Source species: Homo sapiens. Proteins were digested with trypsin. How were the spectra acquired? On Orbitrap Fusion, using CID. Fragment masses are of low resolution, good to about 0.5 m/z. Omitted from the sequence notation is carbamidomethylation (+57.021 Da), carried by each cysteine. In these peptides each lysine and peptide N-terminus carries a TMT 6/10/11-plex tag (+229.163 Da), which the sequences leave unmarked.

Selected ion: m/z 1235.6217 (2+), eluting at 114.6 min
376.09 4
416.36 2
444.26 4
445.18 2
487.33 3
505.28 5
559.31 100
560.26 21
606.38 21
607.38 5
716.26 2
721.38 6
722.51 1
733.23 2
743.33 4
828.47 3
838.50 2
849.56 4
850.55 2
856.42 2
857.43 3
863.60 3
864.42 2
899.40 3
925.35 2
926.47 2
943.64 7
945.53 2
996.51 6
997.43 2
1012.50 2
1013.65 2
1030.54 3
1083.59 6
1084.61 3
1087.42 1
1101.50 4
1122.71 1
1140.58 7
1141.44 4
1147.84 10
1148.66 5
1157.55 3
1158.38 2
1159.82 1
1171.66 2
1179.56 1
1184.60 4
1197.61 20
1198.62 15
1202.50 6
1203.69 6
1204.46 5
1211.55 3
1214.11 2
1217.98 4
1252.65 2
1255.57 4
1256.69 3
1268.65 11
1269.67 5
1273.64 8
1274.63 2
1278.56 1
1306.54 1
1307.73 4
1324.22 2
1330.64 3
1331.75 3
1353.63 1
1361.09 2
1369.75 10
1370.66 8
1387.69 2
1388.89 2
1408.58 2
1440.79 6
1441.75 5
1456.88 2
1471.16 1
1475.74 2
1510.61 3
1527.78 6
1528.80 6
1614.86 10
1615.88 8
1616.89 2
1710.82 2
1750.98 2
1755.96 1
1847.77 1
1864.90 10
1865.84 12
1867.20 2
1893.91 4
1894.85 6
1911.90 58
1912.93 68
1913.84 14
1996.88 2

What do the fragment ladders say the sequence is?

The precursor at m/z 1235.6217, charge 2+, has a neutral mass of 2469.229 Da.

From a start of water plus a proton (19.018), the y ions read from the C-terminal end:
y2 505.28: +486.26 = tentatively E + K(+229.16), order unknown
y3 606.38: +101.10 = T
y4 721.38: +115.00 = D
y5 849.56: +128.18 = Q
y6 996.51: +146.95 = F
y8 1140.58: +144.07 = tentatively G + S, order unknown
y9 1197.61: +57.03 = G
y10 1268.65: +71.04 = A
y11 1369.75: +101.10 = T
y12 1440.79: +71.04 = A
y13 1527.78: +86.99 = S
y14 1614.86: +87.08 = S
y ion 1911.90: +297.04 = tentatively C(+57.02) + H, order unknown
Subtracting the last y ion from MH+: 558.34 = an unassigned stretch

b-ion series, N-terminus onward, starting at 1.007 (a proton):
b2 444.26: +443.25 = tentatively D + V, or L/I + T, after taking off the terminal +229.16, order unknown
b3 559.31: +115.05 = D
b5 743.33: +184.02 = tentatively A + L/I, or P + S, order unknown
b6 856.42: +113.09 = L/I
b7 943.64: +87.22 = S
b8 1030.54: +86.90 = S
b9 1101.50: +70.96 = A
b10 1202.50: +101.00 = T
b11 1273.64: +71.14 = A
b12 1330.64: +57.00 = G
b13 1387.69: +57.05 = G
b ion 1864.90: +477.21 = an unassigned stretch
Gap from the last b ion to MH+ - H2O: 587.33 = an unassigned stretch

b 1387.69 plus y 996.51 differs from the neutral mass plus two protons by 87.04 = S

Sequence with mass gaps: [443.25]D[184.02]LSSATAGGSFQDT[486.26]. Each L may be isoleucine.

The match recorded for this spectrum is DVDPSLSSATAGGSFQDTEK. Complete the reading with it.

[TMT6plex]-DV accounts for the 443.25 gap (calc. 443.258).
PS accounts for the 184.02 gap (calc. 184.085).
EK[TMT6plex] accounts for the 486.26 gap (calc. 486.300).
Peptide mass: 2469.228 Da (calculated).

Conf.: 0.99
Peak identities: 505.28 [y2], 606.38 [y3], 721.38 [y4], 849.56 [y5], 996.51 [y6], 1140.58 [y8], 1197.61 [y9], 1268.65 [y10], 1369.75 [y11], 1440.79 [y12], 1527.78 [y13], 1614.86 [y14], 1911.90 [y17], 444.26 [b2], 559.31 [b3], 743.33 [b5], 856.42 [b6], 943.64 [b7], 1030.54 [b8], 1101.50 [b9], 1202.50 [b10], 1273.64 [b11], 1330.64 [b12], 1387.69 [b13], 1864.90 [b17], 487.33 [y2-H2O], 1893.91 [y17-H2O], 1894.85 [y17-NH3], 838.50 [b6-H2O], 1012.50 [b8-H2O], 1184.60 [b10-H2O], 1255.57 [b11-H2O], 828.47 [a6], 445.18 [b2 13C], 560.26 [b3 13C], 607.38 [y3 13C], 722.51 [y4 13C], 850.55 [y5 13C], 997.43 [y6 13C], 1141.44 [y8 13C], 1198.62 [y9 13C], 1203.69 [b10 13C], 1256.69 [b11-H2O 13C], 1269.67 [y10 13C], 1274.63 [b11 13C], 1331.75 [b12 13C], 1370.66 [y11 13C], 1388.89 [b13 13C], 1441.75 [y12 13C], 1528.80 [y13 13C], 1615.88 [y14 13C], 1865.84 [b17 13C], 1912.93 [y17 13C]